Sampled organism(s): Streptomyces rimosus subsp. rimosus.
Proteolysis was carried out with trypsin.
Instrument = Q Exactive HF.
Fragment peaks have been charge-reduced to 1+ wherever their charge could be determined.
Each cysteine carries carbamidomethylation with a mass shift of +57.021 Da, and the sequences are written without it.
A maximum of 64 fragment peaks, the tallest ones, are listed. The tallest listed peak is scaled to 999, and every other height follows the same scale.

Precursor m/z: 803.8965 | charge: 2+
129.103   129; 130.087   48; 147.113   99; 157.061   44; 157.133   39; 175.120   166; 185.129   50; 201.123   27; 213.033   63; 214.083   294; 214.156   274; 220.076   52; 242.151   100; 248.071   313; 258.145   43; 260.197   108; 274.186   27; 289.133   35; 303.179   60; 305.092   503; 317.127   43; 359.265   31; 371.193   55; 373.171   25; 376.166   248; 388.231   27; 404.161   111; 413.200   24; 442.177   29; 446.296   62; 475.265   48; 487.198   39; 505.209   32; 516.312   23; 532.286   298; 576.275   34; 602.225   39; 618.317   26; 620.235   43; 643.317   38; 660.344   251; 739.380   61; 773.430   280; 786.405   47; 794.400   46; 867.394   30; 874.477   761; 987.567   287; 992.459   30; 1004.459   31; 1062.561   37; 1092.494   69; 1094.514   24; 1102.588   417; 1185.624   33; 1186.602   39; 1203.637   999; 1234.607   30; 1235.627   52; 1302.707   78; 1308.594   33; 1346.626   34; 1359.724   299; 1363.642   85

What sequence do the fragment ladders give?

The precursor ion (m/z 803.8965, charge 2+) has a neutral mass of 1605.778 Da.

y ions, from the C-terminus, starting at water plus a proton (19.018):
y1 175.120: +156.102 = R
y2 274.186: +99.066 = V
y3 388.231: +114.045 = N
y4 475.265: +87.034 = S
y5 532.286: +57.021 = G
y6 660.344: +128.058 = Q
y7 773.430: +113.086 = L/I
y8 874.477: +101.047 = T
y9 987.567: +113.090 = L/I
y10 1102.588: +115.021 = D
y11 1203.637: +101.049 = T
y12 1302.707: +99.070 = V
y13 1359.724: +57.017 = G
Step from the final y ion to the whole peptide (MH+): 247.06 = a gap consistent with C(+57.02) + S

b ions read from the N-terminal end; the starting point is a proton (1.007):
b2 248.071: +247.064 = a gap consistent with C(+57.02) + S
b3 305.092: +57.021 = G
b4 404.161: +99.069 = V
b5 505.209: +101.048 = T
b6 620.235: +115.026 = D

The steps fix (247.064 Da)GVTDLTLQGSNVR, where a mass stands for residues that they leave open. L stands for leucine or isoleucine, which have the same mass.

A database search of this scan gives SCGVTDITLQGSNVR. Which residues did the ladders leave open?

- SC(+57.02): calculated 247.063, observed 247.064
Peptide mass: 1605.778 Da (calculated).

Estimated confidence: firm
Peak annotations: y1 (175.120), internal VT (201.123), internal LQ-CO (214.156), a2 (220.076), internal LQ (242.151), b2 (248.071), internal GVT (258.145), y2 (274.186), b3 (305.092), internal CGV (317.127), internal GVTD (373.171), a4 (376.166), y3 (388.231), b4 (404.161), y4 (475.265), b5-H2O (487.198), b5 (505.209), y5 (532.286), b6-H2O (602.225), b6 (620.235), y6-NH3 (643.317), y6 (660.344), y7 (773.430), y8 (874.477), y9 (987.567), y10 (1102.588), y11-H2O (1185.624), y11-NH3 (1186.602), y11 (1203.637), y12 (1302.707), y13 (1359.724)